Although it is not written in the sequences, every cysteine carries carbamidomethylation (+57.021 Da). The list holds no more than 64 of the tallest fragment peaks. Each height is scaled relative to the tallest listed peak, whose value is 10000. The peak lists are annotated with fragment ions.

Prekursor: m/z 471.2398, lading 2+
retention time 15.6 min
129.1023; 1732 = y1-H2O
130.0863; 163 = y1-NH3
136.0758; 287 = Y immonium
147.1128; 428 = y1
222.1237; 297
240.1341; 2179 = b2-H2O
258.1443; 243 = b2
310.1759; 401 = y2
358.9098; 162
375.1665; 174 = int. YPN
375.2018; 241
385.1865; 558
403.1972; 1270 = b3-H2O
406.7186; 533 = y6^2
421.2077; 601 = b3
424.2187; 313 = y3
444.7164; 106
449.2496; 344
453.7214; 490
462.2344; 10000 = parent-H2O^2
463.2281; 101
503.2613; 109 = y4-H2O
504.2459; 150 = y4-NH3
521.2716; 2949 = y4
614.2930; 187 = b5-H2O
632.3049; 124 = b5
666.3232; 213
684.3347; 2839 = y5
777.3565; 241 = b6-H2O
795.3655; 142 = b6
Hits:
1. EKYPNYK | very strong
Modifications: none | Precursor mass error: -0.4 ppm | Matched intensity: 91% | Observed mass: 940.465 Da | Order taken from the database: none

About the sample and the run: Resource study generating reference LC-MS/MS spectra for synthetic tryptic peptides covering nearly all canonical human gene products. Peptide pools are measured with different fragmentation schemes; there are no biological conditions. The sample: run type: standard. Fragmentation technique: HCD. Material: synthetic peptides.